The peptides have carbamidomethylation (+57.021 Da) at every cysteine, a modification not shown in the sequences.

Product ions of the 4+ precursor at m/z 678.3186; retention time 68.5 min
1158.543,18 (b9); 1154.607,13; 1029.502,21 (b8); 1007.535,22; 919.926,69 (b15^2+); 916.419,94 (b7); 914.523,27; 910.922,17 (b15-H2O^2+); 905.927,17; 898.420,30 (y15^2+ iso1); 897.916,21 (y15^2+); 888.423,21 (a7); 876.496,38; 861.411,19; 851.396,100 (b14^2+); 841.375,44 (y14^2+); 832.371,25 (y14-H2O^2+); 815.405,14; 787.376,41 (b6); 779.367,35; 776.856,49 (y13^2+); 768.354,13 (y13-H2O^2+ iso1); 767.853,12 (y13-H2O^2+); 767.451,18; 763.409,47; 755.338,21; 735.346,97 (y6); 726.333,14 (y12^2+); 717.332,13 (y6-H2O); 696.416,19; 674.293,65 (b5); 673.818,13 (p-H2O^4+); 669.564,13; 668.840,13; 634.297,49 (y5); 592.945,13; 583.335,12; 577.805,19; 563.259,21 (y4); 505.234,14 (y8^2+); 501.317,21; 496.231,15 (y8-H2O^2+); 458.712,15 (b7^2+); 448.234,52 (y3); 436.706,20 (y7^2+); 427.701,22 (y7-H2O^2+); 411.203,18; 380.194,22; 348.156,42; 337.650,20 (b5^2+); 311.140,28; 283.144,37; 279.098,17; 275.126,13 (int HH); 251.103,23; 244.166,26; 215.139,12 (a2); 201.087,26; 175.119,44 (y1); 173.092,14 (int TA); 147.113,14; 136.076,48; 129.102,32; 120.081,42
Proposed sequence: LERCDLELETNGRDHHTADLCR (very strong)
Precursor mass error: +3.9 ppm | Share of listed intensity explained: 59% | Protein: Protein-glutamine gamma-glutamyltransferase 2 (TGM2, P21980) | Organism: Homo sapiens | Neutral mass: 2709.245 Da | Order not fixed by the main ion series: L1-D5, N11-D14, L20-C21

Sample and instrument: The sample derives from Homo sapiens. Note that fragmentation was by HCD.